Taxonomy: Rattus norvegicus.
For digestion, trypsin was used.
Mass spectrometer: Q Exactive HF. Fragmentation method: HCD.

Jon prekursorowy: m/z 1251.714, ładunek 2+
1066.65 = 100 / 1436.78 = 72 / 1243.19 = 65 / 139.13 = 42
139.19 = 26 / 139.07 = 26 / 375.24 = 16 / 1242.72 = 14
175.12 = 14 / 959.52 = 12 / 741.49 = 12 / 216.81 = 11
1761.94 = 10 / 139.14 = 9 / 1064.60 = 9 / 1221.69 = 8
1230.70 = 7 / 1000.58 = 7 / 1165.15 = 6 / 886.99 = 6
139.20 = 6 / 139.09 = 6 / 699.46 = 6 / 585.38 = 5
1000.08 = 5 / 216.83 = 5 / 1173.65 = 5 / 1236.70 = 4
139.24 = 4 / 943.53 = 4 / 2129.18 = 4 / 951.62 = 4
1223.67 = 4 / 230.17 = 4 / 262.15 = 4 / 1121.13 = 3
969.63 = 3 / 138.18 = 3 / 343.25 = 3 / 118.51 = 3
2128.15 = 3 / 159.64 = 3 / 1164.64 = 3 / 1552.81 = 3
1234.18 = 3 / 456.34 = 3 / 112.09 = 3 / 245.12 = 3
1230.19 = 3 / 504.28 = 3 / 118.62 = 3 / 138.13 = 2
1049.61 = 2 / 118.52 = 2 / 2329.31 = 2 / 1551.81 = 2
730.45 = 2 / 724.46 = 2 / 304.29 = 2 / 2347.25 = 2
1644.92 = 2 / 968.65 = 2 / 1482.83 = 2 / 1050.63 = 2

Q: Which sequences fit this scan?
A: (tmt)-LLERPLDSQSIYQLIEISR, 99%

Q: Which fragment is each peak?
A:
* 112.09 = immonium R-NH3
* 175.12 = y(1)
* 230.17 = tag ion
* 245.12 = y(2)-NH3
* 262.15 = y(2)
* 343.25 = b(1)
* 375.24 = y(3)
* 456.34 = b(2)
* 504.28 = y(4)
* 585.38 = b(3)
* 724.46 = b(4)-NH3
* 730.45 = y(6)
* 741.49 = b(4)
* 886.99 = b(13)++
* 943.53 = b(14)++
* 951.62 = b(6)
* 959.52 = y(16)++
* 1000.08 = b(15)++
* 1000.58 = b(15)++ isotope
* 1049.61 = b(7)-NH3
* 1064.60 = b(16)++
* 1066.65 = b(7)
* 1121.13 = b(17)++
* 1164.64 = b(18)++
* 1165.15 = b(18)++ isotope
* 1221.69 = y(10)
* 1243.19 = p-NH3++
* 1436.78 = y(12)
* 1551.81 = y(13)
* 1552.81 = y(13) isotope
* 1644.92 = b(12)
* 1761.94 = y(15)

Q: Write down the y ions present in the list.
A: y1, y2, y3, y4, y6, y10, y12, y13, y15 and y16.